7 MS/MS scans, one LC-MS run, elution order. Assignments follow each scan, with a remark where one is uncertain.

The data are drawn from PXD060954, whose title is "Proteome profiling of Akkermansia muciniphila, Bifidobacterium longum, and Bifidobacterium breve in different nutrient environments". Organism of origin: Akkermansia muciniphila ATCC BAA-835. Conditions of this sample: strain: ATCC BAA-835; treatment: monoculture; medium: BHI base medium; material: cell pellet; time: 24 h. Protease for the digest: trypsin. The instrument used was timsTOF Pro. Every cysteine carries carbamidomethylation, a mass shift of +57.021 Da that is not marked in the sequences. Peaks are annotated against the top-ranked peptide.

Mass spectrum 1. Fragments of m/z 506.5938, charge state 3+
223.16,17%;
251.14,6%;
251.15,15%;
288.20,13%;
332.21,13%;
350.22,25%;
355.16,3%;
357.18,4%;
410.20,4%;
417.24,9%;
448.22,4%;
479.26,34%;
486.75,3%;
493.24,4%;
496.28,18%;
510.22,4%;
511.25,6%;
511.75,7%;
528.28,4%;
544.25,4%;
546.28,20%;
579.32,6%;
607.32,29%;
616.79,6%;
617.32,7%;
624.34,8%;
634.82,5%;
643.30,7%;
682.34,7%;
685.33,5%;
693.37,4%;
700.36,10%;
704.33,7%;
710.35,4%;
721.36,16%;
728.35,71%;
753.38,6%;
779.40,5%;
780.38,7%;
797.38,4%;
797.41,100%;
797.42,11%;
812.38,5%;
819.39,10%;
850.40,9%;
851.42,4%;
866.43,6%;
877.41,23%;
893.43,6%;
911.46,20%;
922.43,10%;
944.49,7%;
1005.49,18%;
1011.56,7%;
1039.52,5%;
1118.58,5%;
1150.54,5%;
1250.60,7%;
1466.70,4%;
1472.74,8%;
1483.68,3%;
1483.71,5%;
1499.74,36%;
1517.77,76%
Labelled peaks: 288.20 is y2+ | 417.24 is y3+ | 546.28 is y4+ | 617.32 is y5+ | 700.36 is y6+ | 797.42 is y7+ | 911.46 is y8+ | 1039.52 is y9+ | 251.15 is b2+ | 350.22 is b3+ | 479.26 is b4+ | 607.32 is b5+ | 721.36 is b6+ | 486.75 is b9++ | 528.28 is y4-H2O+ | 682.34 is y6-H2O+ | 779.40 is y7-H2O+ | 780.38 is y7-NH3+ | 511.25 is y9-H2O++ | 511.75 is y9-NH3++ | 1150.54 is y10-H2O+ | 1250.60 is y11-NH3+ | 332.21 is b3-H2O+ | 704.33 is b6-NH3+ | 223.16 is a2+ | 579.32 is a5+ | 693.37 is a6+ | 1517.77 is precursor+ | 357.18 is internal-VEQ | 510.22 is internal-PT[Dehydrated]AEE
Possible sequences:
* HIVEQNPT[Dehydrated]AEELR, probability 90%

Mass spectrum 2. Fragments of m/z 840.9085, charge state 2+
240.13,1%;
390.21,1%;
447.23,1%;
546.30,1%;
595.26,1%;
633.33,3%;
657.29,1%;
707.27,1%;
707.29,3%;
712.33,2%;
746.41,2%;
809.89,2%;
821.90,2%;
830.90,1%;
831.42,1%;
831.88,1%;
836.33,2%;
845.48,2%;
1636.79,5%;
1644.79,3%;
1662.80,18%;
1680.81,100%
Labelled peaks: 390.21 is y4+ | 447.23 is y5+ | 546.30 is y6+ | 633.33 is y7+ | 746.41 is y8+ | 845.48 is y9+ | 707.29 is b6+ | 836.33 is b7+ | 1680.81 is precursor+
Possible sequences:
* EKPQEAEVISVGTGGR and an aluminium ion in place of three protons (+23.958 Da), position not fixed by the fragments, probability 40%

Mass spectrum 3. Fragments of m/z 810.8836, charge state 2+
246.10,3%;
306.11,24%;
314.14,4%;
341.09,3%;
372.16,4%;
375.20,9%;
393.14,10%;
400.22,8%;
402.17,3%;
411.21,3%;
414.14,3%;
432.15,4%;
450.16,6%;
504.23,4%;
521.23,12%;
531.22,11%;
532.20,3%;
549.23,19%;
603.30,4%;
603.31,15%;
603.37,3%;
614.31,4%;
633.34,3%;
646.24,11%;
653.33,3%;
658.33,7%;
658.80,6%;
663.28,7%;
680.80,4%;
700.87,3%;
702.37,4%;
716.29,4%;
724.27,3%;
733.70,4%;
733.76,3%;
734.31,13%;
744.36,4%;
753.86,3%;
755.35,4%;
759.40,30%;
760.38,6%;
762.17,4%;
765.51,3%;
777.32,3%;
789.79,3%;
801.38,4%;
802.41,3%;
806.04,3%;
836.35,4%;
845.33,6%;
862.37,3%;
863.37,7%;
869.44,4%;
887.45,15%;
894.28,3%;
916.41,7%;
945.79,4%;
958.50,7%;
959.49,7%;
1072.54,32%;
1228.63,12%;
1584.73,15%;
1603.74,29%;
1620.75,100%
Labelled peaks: 375.20 is y3+ | 603.31 is y5+ | 702.37 is y6+ | 759.40 is y7+ | 887.45 is y8+ | 958.50 is y9+ | 1072.54 is y10+ | 1228.63 is y12+ | 658.33 is y13++ | 306.11 is b2+ | 393.14 is b3+ | 450.16 is b4+ | 549.23 is b5+ | 663.28 is b6+ | 734.31 is b7+ | 862.37 is b8+ | 869.44 is y8-H2O+ | 744.36 is y14-H2O++ | 432.15 is b4-H2O+ | 531.22 is b5-H2O+ | 646.24 is b6-NH3+ | 716.29 is b7-H2O+ | 845.33 is b8-NH3+ | 1620.75 is precursor+
Possible sequences:
* DW[Trp->Kynurenin]SGVNAQGVEVAER, probability 90%

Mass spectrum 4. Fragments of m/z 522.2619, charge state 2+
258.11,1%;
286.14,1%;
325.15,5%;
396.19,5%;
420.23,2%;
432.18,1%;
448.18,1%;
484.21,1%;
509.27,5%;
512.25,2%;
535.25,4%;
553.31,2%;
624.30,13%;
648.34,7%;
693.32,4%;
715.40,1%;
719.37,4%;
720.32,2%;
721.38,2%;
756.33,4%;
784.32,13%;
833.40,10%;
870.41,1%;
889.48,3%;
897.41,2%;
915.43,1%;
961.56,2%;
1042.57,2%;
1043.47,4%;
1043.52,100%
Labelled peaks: 420.23 is y3+ | 535.25 is y4+ | 648.34 is y5+ | 719.37 is y6+ | 325.15 is b3+ | 396.19 is b4+ | 509.27 is b5+ | 624.30 is b6+ | 784.32 is b7+ | 897.41 is b8+ | 756.33 is a7+ | 1043.52 is precursor+
Possible sequences:
* QVD[Dehydrated]ALDCLK, probability 85%

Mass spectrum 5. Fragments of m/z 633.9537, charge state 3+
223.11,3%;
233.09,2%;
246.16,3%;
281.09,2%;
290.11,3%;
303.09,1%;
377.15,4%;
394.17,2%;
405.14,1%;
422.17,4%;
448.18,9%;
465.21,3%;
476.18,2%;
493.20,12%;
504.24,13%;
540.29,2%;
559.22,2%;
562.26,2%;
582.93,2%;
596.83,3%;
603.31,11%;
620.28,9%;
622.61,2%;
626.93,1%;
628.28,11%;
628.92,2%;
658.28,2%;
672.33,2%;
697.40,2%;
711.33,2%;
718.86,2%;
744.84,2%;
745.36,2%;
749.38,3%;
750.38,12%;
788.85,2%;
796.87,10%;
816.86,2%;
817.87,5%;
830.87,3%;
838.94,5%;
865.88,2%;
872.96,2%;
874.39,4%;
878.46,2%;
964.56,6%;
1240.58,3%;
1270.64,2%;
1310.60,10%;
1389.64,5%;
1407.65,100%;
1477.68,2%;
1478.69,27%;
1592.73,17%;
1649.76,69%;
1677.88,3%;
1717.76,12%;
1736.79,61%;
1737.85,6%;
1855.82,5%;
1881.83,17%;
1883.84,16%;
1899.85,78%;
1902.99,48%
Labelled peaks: 246.16 is y2+ | 504.24 is y4+ | 603.31 is y5+ | 750.38 is y6+ | 878.46 is y7+ | 1310.60 is y11+ | 1407.65 is y12+ | 1478.69 is y13+ | 1592.73 is y14+ | 796.87 is y14++ | 1649.76 is y15+ | 1736.79 is y16+ | 422.17 is b4+ | 493.20 is b5+ | 1389.64 is y12-H2O+ | 816.86 is y15-NH3++ | 233.09 is b2-H2O+ | 290.11 is b3-H2O+ | 405.14 is b4-NH3+ | 476.18 is b5-NH3+ | 223.11 is a2+ | 394.17 is a4+ | 465.21 is a5+ | 628.28 is precursor-NH3+++ | 1899.85 is precursor+
Possible sequences:
* YSGNAPADMDKFVEEAR, probability 99%

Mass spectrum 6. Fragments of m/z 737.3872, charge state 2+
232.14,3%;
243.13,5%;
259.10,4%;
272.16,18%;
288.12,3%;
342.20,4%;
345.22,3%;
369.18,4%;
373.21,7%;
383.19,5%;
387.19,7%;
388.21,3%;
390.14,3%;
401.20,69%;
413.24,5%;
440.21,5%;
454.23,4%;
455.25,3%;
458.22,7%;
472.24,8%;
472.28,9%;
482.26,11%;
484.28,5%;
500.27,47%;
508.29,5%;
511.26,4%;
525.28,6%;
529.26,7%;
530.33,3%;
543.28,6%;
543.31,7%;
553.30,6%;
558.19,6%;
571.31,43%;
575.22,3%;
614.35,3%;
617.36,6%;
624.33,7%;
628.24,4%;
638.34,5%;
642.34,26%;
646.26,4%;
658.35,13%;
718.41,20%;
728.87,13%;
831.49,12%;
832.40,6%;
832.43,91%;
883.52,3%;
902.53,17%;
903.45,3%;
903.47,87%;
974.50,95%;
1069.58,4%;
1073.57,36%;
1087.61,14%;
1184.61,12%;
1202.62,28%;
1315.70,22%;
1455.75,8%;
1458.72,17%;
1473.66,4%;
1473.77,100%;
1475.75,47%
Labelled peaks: 232.14 is y2+ | 345.22 is y3+ | 508.29 is y4+ | 388.21 is y7++ | 832.43 is y8+ | 903.47 is y9+ | 974.50 is y10+ | 1073.57 is y11+ | 1202.62 is y12+ | 1315.70 is y13+ | 658.35 is y13++ | 272.16 is b3+ | 401.20 is b4+ | 500.27 is b5+ | 571.31 is b6+ | 642.34 is b7+ | 1184.61 is y12-H2O+ | 383.19 is b4-H2O+ | 482.26 is b5-H2O+ | 553.30 is b6-H2O+ | 624.33 is b7-H2O+ | 472.28 is a5+ | 543.31 is a6+ | 614.35 is a7+ | 728.87 is precursor-NH3++ | 1473.77 is precursor+ | 243.13 is internal-IE | 342.20 is internal-IEV | 413.24 is internal-AIEV
Possible sequences:
* SAIEVAAGSPT[Dehydrated]YLGR, probability 50%
* SAIEVAAGS[Dehydrated]PTYLGR, probability 35%

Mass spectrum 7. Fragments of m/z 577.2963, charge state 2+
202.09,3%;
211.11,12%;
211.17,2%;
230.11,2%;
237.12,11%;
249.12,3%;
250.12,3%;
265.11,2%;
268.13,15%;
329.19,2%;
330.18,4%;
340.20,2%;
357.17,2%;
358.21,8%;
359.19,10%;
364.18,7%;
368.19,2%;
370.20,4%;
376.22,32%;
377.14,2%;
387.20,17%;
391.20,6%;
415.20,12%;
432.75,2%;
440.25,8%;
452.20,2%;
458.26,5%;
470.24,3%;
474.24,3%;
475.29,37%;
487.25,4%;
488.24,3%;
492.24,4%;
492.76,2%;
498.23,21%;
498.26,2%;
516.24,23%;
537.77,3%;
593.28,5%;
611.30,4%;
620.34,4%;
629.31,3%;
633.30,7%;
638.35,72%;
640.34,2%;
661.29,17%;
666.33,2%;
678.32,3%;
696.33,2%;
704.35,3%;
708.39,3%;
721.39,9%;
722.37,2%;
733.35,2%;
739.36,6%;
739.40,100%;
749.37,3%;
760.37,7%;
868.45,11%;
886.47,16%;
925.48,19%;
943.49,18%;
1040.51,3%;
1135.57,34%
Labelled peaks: 376.22 is y3+ | 475.29 is y4+ | 638.35 is y5+ | 739.40 is y6+ | 370.20 is y6++ | 886.47 is y7+ | 943.49 is y8+ | 1040.51 is y9+ | 211.11 is b2+ | 268.13 is b3+ | 415.20 is b4+ | 516.24 is b5+ | 358.21 is y3-H2O+ | 359.19 is y3-NH3+ | 458.26 is y4-NH3+ | 620.34 is y5-H2O+ | 721.39 is y6-H2O+ | 722.37 is y6-NH3+ | 868.45 is y7-H2O+ | 925.48 is y8-H2O+ | 250.12 is b3-H2O+ | 498.23 is b5-H2O+ | 661.29 is b6-H2O+ | 760.37 is b7-H2O+ | 387.20 is a4+ | 230.11 is internal-QT | 249.12 is internal-FT | 364.18 is internal-TYV | 391.20 is internal-YVQ | 492.24 is internal-TYVQ
Possible sequences:
* IN[Ammonia-loss]GFTYVQTK, probability 75%